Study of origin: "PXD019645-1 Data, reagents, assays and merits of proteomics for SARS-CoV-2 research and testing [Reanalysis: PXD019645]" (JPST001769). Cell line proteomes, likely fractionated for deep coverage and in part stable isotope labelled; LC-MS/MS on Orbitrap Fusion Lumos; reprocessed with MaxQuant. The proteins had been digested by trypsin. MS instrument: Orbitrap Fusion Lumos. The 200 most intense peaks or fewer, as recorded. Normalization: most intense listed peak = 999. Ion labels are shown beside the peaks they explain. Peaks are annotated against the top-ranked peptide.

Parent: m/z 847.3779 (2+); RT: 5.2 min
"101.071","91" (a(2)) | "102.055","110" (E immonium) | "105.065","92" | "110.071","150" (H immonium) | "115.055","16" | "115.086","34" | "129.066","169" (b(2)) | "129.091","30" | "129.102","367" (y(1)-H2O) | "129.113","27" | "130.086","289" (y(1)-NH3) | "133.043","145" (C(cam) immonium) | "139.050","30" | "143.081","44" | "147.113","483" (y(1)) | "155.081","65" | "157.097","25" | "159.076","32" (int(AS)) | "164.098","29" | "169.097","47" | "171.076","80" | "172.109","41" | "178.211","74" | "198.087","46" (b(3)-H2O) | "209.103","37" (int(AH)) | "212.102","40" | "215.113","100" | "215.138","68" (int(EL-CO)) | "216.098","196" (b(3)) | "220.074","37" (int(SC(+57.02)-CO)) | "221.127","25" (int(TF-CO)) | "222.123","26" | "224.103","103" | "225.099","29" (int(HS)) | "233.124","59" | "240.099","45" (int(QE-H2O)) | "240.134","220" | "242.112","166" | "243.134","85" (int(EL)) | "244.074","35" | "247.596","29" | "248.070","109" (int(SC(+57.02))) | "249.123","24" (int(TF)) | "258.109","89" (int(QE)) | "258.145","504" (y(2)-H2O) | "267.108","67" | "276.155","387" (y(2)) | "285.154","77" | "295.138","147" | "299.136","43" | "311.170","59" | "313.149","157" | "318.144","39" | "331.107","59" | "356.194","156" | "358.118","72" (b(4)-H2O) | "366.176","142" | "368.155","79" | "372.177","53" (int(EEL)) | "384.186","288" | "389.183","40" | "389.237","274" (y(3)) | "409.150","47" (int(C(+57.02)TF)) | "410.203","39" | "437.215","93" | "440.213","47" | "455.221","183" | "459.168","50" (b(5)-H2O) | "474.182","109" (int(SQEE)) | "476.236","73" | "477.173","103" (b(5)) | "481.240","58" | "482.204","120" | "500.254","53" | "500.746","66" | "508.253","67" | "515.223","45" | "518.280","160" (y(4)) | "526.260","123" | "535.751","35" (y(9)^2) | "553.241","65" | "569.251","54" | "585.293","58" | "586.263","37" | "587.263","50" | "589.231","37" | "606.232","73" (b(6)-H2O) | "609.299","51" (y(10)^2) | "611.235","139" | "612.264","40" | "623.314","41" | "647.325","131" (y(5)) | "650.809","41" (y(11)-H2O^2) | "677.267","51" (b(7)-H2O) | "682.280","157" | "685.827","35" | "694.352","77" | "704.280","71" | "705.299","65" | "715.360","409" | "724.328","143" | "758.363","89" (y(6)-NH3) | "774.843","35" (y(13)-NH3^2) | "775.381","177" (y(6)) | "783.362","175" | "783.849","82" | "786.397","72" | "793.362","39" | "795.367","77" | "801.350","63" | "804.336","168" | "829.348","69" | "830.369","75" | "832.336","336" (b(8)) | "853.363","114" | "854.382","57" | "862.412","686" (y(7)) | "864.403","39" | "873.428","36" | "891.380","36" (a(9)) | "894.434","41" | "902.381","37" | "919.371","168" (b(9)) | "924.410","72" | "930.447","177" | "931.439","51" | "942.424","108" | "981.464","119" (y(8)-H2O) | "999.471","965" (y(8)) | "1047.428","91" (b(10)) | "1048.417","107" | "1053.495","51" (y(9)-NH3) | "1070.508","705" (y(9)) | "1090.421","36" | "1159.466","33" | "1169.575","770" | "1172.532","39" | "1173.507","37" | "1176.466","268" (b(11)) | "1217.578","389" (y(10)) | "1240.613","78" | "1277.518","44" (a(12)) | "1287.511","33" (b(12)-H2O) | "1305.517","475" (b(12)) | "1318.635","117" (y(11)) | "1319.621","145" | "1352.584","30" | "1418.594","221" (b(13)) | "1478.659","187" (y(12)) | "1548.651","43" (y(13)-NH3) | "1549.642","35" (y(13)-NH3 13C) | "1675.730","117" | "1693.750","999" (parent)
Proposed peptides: {"GASC(+57.02)TFAHSQEELEK": "secure"}
Mods: carbamidomethylation on C4; Chemical formula: C70H108N20O27S; Monoisotopic mass: 1692.7413 Da; Precursor error: -0.1 ppm; Intensity explained: 58%; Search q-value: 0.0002; Precursor neutral mass: 1692.741 Da